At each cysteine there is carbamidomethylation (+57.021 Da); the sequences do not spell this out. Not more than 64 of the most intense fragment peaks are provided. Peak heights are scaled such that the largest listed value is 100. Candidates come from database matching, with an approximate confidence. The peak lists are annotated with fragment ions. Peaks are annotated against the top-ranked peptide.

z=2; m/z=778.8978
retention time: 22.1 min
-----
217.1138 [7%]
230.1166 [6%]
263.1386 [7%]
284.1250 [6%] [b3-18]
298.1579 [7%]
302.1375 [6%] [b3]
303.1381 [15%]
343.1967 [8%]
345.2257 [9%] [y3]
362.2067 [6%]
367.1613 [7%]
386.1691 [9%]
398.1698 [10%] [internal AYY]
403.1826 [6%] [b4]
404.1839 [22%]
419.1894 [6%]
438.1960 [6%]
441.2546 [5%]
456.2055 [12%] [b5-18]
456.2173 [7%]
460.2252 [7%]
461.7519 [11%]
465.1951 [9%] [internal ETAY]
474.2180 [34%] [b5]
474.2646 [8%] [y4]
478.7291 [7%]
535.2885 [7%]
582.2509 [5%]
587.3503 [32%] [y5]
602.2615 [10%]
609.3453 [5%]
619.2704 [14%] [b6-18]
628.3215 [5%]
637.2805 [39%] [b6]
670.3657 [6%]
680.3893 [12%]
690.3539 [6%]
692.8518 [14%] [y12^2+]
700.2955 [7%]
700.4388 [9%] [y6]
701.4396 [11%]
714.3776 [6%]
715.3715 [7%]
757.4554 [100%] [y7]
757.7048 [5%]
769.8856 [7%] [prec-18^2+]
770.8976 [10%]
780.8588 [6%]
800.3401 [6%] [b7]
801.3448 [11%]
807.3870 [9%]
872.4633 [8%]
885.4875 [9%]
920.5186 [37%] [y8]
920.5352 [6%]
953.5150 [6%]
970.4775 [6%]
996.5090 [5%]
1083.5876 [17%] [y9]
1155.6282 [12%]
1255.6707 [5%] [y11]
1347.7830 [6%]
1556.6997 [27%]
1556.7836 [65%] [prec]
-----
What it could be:
1) TAETAYYGLLEGLR: 99%
Modifications: none | Error: -4.6 ppm | Protein: Glutamine amidotransferase class-II (Amuc_0458, B2UNI4) | Protein positions: 369-382 | Protein's organism: Akkermansia muciniphila | Stretches of unproven order: T1-A2, G12-R14

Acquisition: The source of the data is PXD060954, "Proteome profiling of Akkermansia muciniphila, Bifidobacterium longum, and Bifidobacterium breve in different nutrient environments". The specimen is from Akkermansia muciniphila ATCC BAA-835. Cell pellets lysed in 8 M urea, reduced, FASP alkylation and trypsin digestion, C18 ZipTip desalting; nanoElute C18 (25 cm Aurora) separation on a timsTOF Pro in positive DDA-PASEF mode; spectral counting (NSAF) quantification. Enzyme used for proteolysis: trypsin. Run on timsTOF Pro.